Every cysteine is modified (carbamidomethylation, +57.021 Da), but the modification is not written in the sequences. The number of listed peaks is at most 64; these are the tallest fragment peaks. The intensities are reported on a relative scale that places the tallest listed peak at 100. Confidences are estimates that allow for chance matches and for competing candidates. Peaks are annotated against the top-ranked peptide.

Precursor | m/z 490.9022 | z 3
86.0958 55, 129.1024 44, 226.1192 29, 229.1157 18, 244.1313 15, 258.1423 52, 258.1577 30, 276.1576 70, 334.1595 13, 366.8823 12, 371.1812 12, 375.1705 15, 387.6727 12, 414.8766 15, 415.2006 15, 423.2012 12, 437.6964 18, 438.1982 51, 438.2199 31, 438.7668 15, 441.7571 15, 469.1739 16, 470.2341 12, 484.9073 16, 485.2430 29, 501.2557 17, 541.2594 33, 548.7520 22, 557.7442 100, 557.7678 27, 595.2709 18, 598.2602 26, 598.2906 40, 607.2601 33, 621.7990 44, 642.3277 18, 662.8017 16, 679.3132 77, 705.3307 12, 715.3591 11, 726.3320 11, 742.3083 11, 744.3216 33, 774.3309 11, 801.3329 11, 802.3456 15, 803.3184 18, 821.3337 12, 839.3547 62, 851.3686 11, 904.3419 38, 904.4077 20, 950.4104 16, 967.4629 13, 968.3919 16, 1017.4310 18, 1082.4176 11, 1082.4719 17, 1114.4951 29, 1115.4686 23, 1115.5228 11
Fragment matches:
276.1576 y2
607.2601 y5
744.3216 y6
904.3419 y7
1017.4310 y8
1114.4951 y9
557.7442 y9++
621.7990 y10++
679.3132 y11++
229.1157 b2
662.8017 b11++
129.1024 y1-H2O
258.1423 y2-H2O
548.7520 y9-H2O++
484.9073 p-H2O+++
469.1739 int(HSED)
595.2709 int(PLCHS)
86.0958 imm L/I
Top hit: IDKPLCHSEDEK
Conf.: 99%
Alternative assignments: none found
Modified residues: only the fixed ones
Precursor mass error: +1.9 ppm
Backbone bonds with an ion: 9 of 11
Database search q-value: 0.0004
From protein: Stromal interaction molecule 1 (STIM1, Q13586)
Location: 51-62
Species: Homo sapiens
Neutral mass: 1469.685 Da
Order not shown by the fragments: S8-D10

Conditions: Biological source: Homo sapiens. The digestion used trypsin. Acquired on TripleTOF 5600.